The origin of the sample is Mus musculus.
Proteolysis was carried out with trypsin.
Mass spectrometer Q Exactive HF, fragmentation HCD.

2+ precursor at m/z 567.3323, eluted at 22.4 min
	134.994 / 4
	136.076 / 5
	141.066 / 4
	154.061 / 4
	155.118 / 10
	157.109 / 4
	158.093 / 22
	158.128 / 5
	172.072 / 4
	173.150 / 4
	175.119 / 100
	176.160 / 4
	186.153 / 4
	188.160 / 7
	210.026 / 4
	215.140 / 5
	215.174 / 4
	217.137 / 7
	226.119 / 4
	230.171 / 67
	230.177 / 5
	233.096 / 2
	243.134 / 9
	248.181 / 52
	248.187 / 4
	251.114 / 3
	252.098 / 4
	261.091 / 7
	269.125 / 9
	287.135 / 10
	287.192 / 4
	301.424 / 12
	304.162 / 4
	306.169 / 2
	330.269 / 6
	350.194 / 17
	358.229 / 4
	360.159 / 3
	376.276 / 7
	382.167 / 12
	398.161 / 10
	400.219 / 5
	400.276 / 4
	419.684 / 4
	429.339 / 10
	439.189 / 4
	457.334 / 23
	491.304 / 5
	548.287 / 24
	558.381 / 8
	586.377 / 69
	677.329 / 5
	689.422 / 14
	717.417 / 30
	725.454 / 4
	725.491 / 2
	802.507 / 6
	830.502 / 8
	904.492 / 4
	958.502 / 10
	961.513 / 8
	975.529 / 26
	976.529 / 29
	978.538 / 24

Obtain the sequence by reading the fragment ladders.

The neutral mass of the precursor (m/z 567.3323, 2+) is 1132.650 Da.

y ions: C-terminus first, starting mass water plus a proton (19.018):
y1 175.119: +156.101 = R
y2 304.162: +129.043 = E
y4 548.287: +244.125 = a gap, perhaps F + P, or L/I + M
From the end of the y ladder to the whole peptide (MH+): 585.37 = residues left unassigned

b series, read from the N-terminus, starting from a proton (1.007):
b1 287.192: +286.185 = G with the terminal +229.16
b(n) 586.377: +299.185 = residues left unassigned
b(n) 717.417: +131.040 = M
b(n) 830.502: +113.085 = L/I
What remains between the final b ion and the whole peptide (MH+, less water)? 285.14 = a gap, perhaps E + R, or V + W

Result: [TMT6plex]-G{299.185}MLER, incomplete where a mass is shown. L is written for L/I.

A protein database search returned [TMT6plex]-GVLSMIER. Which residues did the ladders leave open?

VLS accounts for the 299.185 gap (calc. 299.185).
The peptide's calculated mass is 1132.648 Da.

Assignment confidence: 95%
Marked peaks: y1 175.119, b4 586.377, whole tag 230.171, b5 717.417, y4 548.287, y1-NH3 158.093, a5 689.422, y2-NH3 287.135, b6 830.502, a4 558.381, a6 802.507, y3-NH3 400.219, b1 287.192, y1-H2O 157.109, y2 304.162